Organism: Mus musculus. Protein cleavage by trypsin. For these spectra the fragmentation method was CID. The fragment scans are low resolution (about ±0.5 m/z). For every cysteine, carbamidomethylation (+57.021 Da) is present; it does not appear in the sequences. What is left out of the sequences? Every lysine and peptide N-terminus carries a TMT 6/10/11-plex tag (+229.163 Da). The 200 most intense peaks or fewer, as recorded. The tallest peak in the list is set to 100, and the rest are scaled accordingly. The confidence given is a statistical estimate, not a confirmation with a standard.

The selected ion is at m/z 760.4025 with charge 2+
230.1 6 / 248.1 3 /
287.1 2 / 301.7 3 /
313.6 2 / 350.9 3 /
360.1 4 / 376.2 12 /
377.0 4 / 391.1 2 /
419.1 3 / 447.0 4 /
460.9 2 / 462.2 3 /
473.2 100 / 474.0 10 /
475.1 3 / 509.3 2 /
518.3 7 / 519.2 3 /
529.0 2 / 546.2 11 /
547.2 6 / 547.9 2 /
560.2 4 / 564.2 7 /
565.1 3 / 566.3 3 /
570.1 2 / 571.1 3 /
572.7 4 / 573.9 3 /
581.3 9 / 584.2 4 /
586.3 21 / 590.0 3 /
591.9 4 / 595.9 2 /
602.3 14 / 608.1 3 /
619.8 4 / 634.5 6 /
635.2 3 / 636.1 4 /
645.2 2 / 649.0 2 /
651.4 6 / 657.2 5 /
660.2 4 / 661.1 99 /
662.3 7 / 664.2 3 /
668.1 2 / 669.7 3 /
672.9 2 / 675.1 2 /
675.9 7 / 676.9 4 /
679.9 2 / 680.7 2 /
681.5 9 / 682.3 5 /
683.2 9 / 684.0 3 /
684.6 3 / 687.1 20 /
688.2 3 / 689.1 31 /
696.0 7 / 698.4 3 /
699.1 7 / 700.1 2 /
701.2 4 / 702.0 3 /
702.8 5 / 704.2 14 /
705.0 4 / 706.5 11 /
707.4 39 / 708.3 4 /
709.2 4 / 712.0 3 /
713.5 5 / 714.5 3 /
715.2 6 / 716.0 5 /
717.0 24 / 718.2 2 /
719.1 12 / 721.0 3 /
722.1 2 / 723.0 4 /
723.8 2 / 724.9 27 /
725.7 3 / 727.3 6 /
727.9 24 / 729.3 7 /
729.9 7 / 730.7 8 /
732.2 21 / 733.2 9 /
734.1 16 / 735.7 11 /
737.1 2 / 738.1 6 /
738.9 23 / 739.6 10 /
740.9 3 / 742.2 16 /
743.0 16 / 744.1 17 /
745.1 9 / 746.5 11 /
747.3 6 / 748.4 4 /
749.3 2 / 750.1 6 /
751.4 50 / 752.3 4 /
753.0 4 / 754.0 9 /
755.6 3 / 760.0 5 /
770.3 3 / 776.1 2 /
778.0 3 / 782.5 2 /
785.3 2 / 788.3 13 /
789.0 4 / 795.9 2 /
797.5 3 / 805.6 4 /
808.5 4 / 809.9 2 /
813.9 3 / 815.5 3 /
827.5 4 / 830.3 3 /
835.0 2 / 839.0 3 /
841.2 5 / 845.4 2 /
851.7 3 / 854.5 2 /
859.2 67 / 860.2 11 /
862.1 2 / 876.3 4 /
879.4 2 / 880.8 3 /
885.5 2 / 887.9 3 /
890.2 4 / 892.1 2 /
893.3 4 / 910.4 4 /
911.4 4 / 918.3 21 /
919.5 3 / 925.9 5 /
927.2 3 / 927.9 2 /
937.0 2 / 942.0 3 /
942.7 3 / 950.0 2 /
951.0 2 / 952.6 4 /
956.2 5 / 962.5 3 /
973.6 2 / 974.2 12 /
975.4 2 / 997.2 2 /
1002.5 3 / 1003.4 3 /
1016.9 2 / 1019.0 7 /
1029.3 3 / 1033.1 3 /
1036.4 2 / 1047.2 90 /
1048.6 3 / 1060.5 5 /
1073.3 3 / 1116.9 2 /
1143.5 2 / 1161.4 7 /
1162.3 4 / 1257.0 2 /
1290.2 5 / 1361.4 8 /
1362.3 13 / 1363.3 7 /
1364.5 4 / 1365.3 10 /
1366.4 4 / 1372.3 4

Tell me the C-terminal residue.
K, lysine.

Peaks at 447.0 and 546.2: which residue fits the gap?
The residue matching the gap of 99.2 is valine (V), residue mass 99.1.

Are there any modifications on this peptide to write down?
No, none.

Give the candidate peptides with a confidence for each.
GCVDAWEPK
ID confidence: high
Other candidates: nothing close

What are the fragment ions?
287.1: b(1), 376.2: y(1), 377.0: y(1) iso1, 419.1: a(2), 447.0: b(2), 473.2: y(2), 546.2: b(3), 602.3: y(3), 661.1: b(4), 662.3: b(4) iso1, 704.2: a(5), 732.2: b(5), 733.2: b(5) iso1, 751.4: prec-H2O^2, 788.3: y(4), 859.2: y(5), 860.2: y(5) iso1, 918.3: b(6), 974.2: y(6), 975.4: y(6) iso1, 1029.3: b(7)-H2O, 1047.2: b(7)

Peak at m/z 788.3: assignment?
Ion y(4) is the peak at m/z 788.3: the last 4 residues (WEPK), charge 1+.

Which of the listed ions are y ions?
y1, y2, y3, y4, y5 and y6.

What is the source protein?
rRNA methyltransferase 3, mitochondrial (Mrm3, Q5ND52), residues 243 to 251.